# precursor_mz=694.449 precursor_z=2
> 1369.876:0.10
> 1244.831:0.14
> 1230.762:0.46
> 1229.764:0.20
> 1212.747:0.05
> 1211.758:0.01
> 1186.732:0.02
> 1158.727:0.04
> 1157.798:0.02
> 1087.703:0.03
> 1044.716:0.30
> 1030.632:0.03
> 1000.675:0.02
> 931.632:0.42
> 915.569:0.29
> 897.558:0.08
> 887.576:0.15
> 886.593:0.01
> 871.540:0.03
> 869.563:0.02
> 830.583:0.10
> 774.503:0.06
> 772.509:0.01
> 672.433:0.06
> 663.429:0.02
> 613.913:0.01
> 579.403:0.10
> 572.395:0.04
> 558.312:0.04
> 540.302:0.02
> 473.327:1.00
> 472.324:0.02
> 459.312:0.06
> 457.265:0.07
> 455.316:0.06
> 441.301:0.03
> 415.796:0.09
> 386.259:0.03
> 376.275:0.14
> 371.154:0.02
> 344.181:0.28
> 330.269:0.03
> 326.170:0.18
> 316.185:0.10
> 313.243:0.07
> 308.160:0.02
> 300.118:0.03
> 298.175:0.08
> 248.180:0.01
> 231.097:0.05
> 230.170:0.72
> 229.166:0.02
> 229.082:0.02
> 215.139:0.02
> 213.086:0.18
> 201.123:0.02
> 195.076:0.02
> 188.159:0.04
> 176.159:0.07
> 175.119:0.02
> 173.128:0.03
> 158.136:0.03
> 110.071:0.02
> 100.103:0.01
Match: [+42.0106]-TSLLTK[+229.1629]PK[+229.1629]
Match confidence: 99%
PTMs: acetylation on the N-terminus, a TMT 6/10/11-plex tag on K6 and a TMT 6/10/11-plex tag on K8
Theoretical neutral mass: 1386.8852 Da
Backbone bonds with an ion: 7 of 7
Source protein: Small nuclear ribonucleoprotein Sm D2 (NEMVEDRAFT_v1g247177, A7SSP8)
Residues the ladder does not order: none
What each peak is: 376.275 is y1+, 473.327 is y2+, 830.583 is y3+, 931.632 is y4+, 1044.716 is y5+, 1157.798 is y6+, 579.403 is y6++, 1244.831 is y7+, 231.097 is b2+, 344.181 is b3+, 457.265 is b4+, 558.312 is b5+, 915.569 is b6+, 455.316 is y2-H2O+, 613.913 is y7-H2O++, 213.086 is b2-H2O+, 326.170 is b3-H2O+, 540.302 is b5-H2O+, 897.558 is b6-H2O+, 316.185 is a3+, 887.576 is a6+, 173.128 is int SL-CO, 201.123 is int SL, 215.139 is int LT, 441.301 is int TK[+229.1629]-H2O, 459.312 is int TK[+229.1629], 572.395 is int LTK[+229.1629], 230.170 is intact tag

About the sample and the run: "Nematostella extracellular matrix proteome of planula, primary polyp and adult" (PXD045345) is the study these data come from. Source species: Nematostella vectensis. The sample: material: decellularized mesoglea (extracellular matrix). Protease: trypsin. Spectra were acquired on Q Exactive.